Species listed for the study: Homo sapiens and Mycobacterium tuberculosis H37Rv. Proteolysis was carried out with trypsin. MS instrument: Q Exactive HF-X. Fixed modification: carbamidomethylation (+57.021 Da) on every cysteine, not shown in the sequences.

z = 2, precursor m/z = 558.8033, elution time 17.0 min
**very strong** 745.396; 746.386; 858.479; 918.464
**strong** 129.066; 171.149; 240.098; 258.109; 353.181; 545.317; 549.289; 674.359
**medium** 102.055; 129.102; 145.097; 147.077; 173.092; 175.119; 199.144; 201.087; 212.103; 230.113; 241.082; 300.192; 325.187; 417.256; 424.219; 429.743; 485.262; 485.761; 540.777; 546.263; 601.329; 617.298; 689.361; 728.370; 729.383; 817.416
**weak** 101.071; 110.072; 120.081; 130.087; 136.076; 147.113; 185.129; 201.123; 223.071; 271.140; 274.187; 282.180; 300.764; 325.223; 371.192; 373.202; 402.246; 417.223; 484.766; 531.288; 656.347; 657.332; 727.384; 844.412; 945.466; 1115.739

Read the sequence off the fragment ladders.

The precursor appears at m/z 558.8033 with charge 2+; its neutral mass is 1115.592 Da.

y ions in order from the C-terminus, measured from water plus a proton (19.018):
y1 175.119: +156.101 = R
y2 274.187: +99.068 = V
y3 402.246: +128.059 = Q
y4 531.288: +129.042 = E
y6 689.361: +158.073 = possibly A + S, or G + T
y7 746.386: +57.025 = G
y8 817.416: +71.030 = A
y9 918.464: +101.048 = T
Difference between MH+ and the last y ion: 198.14 = possibly V + V

Reading the b ions from the N-terminus, with a proton (1.007) as the start:
b2 199.144: +198.137 = possibly V + V
b3 300.192: +101.048 = T

These singly charged ions give only part of the sequence: [198.137 Da]TAG[158.073 Da]EQVR.

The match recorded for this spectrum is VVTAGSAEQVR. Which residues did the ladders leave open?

- VV: calculated 198.137, observed 198.137
- SA: calculated 158.069, observed 158.073
Whole peptide: calculated 1115.593 Da, measured 1115.592.

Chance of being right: 0.99
Peak labels:
y1: 175.12
y2: 274.19
y3: 402.25
y4: 531.29
y6: 689.36
y7: 746.39
y8: 817.42
y9: 918.46
b2: 199.14
b3: 300.19
y7-H2O: 728.37
b3-H2O: 282.18
a2: 171.15
TAG-H2O internal: 212.10
TAG internal: 230.11
imm Q: 101.07
imm E: 102.06